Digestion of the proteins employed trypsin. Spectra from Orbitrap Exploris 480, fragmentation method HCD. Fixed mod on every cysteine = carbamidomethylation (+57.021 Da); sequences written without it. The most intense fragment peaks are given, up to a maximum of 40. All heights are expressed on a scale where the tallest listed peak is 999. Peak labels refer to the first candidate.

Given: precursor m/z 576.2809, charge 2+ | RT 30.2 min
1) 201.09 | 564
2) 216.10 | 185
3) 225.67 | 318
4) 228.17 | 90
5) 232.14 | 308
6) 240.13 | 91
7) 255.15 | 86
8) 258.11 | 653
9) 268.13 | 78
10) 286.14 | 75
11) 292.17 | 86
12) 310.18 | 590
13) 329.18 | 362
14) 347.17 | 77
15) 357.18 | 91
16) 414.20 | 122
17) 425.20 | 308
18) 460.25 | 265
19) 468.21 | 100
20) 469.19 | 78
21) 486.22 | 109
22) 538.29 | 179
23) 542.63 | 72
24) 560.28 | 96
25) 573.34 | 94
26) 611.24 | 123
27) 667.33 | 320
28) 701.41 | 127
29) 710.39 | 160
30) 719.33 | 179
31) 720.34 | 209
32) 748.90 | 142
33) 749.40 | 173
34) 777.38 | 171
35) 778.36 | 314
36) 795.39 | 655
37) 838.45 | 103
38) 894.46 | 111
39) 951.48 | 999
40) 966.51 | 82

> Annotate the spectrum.
310.18 y2 +YK, 425.20 y3 +D, 538.29 y4 +I, 667.33 y5 +E, 795.39 y6 +Q, 894.46 y7 +V, 951.48 y8 +G, 201.09 b2 +AE, 258.11 b3 +G, 357.18 b4 +V, 292.17 y2-18, 777.38 y6-18, 778.36 y6-17, 468.21 b5-17, 329.18 a4, 268.13 internal EGV-18, 286.14 internal EGV, 414.20 internal EGVQ, 486.22 internal QEID

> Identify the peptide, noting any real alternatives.
AEGVQEIDYK
ID confidence: very high

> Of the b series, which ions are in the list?
b2, b3 and b4.